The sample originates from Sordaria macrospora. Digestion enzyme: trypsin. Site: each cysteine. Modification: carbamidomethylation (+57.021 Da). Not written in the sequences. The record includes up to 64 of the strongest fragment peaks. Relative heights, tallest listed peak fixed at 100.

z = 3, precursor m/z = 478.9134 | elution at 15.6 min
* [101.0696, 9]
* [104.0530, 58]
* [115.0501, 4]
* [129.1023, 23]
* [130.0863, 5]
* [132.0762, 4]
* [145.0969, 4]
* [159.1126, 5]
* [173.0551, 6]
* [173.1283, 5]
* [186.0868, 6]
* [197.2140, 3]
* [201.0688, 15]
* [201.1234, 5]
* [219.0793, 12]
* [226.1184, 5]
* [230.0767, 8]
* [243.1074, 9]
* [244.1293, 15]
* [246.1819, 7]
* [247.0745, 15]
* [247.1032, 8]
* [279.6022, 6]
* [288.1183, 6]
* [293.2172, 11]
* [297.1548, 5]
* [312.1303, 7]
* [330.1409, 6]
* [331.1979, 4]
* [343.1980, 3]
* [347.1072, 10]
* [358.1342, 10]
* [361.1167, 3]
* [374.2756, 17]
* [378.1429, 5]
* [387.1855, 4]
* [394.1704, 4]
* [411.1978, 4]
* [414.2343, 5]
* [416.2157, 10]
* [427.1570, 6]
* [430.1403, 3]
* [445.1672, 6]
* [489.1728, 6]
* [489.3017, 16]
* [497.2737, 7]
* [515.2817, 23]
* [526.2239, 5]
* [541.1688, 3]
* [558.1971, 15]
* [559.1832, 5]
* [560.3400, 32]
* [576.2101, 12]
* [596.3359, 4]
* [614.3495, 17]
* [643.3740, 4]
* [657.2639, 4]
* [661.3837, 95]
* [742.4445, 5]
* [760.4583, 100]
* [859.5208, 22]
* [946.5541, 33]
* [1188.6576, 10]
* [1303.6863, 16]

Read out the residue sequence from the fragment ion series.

With m/z 478.9134 and charge 3+, the precursor has a neutral mass of 1433.718 Da.

y ladder as read from the C-terminus, with water plus a proton (19.018) as the base:
y2 246.1819: +227.1641 = a gap that could be K + V
y3 374.2756: +128.0937 = K
y4 489.3017: +115.0261 = D
y5 560.3400: +71.0383 = A
y6 661.3837: +101.0437 = T
y7 760.4583: +99.0746 = V
y8 859.5208: +99.0625 = V
y9 946.5541: +87.0333 = S
y 1188.6576: +242.1035 = a gap that could be N + Q
y 1303.6863: +115.0287 = D
Last y ion to whole peptide (MH+): 131.04 = M

Take a proton (1.007) as the start and read the b series from the N-terminus:
b2 247.0745: +246.0672 = a gap that could be D + M
b 361.1167: +114.0422 = perhaps N, or G + G
b 489.1728: +128.0561 = Q
b 576.2101: +87.0373 = S

Combined: MD(114.0422 Da)QSVVTADK(227.1641 Da). These steps give only the mass of each gap.

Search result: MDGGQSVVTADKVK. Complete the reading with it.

The gap of 114.0422 is GG, calculated 114.043.
The gap of 227.1641 is VK, calculated 227.163.
The peptide's calculated mass is 1433.718 Da.

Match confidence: confident, 99%
Peaks accounted for: 101.0696: immonium Q | 104.0530: immonium M | 115.0501: internal-GG | 129.1023: y1-H2O | 130.0863: y1-NH3 | 173.0551: internal-DG | 173.1283: internal-VT-CO | 186.0868: internal-GQ | 201.1234: internal-VT | 219.0793: a2 | 230.0767: internal-DGG | 243.1074: internal-GGQ | 244.1293: internal-DK | 246.1819: y2 | 247.0745: b2 | 288.1183: internal-TAD | 330.1409: internal-GGQS | 331.1979: y6++ | 343.1980: internal-DKV | 358.1342: internal-DGGQ | 361.1167: b4 | 374.2756: y3 | 387.1855: internal-VTAD | 414.2343: internal-QSVV | 416.2157: internal-TADK | 489.1728: b5 | 489.3017: y4 | 558.1971: b6-H2O | 559.1832: b6-NH3 | 560.3400: y5 | 576.2101: b6 | 643.3740: y6-H2O | 657.2639: b7-H2O | 661.3837: y6 | 742.4445: y7-H2O | 760.4583: y7 | 859.5208: y8 | 946.5541: y9 | 1188.6576: y12 | 1303.6863: y13